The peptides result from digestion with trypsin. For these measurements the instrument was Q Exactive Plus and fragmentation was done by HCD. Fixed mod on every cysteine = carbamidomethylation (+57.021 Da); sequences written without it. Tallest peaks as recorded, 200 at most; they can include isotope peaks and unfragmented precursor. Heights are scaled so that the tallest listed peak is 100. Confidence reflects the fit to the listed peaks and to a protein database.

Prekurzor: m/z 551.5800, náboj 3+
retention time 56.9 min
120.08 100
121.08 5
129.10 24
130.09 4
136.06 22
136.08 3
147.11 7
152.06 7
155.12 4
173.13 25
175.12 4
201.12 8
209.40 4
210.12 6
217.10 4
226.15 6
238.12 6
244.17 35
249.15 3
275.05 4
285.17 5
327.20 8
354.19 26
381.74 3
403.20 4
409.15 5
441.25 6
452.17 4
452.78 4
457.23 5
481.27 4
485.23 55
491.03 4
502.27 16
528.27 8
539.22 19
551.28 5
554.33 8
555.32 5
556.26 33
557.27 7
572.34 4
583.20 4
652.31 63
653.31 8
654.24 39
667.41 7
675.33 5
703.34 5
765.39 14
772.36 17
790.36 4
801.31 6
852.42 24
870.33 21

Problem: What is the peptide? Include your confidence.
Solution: RQS(ph)MAFSILNT(ph)PK (prob. 0.99)

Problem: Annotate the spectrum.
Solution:
immonium F 120.08
immonium F M+1 121.08
y1-H2O 129.10
y1-NH3 130.09
y1 147.11
SI-CO internal 173.13
SI internal 201.12
y2-H2O 226.15
y2 244.17
b2 285.17
y3-H3PO4 327.20
b3-H3PO4 354.19
LNT(ph) internal 409.15
y4-H3PO4 441.25
b3 452.17
b4-H3PO4 485.23
y4 539.22
y5-H3PO4 554.33
b5-H3PO4 556.26
b5-H3PO4 M+1 557.27
b4 583.20
y5 652.31
y5 M+1 653.31
b5 654.24
y6-H3PO4 667.41
b6-H3PO4 703.34
y6 765.39
b7-H3PO4 790.36
b6 801.31
y7 852.42
b7-H2O 870.33

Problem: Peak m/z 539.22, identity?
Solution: The identity of the m/z 539.22 peak is y4: the last 4 residues (NTPK), charge 1+.

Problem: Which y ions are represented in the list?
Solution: y1, y2, y4, y5, y6 and y7.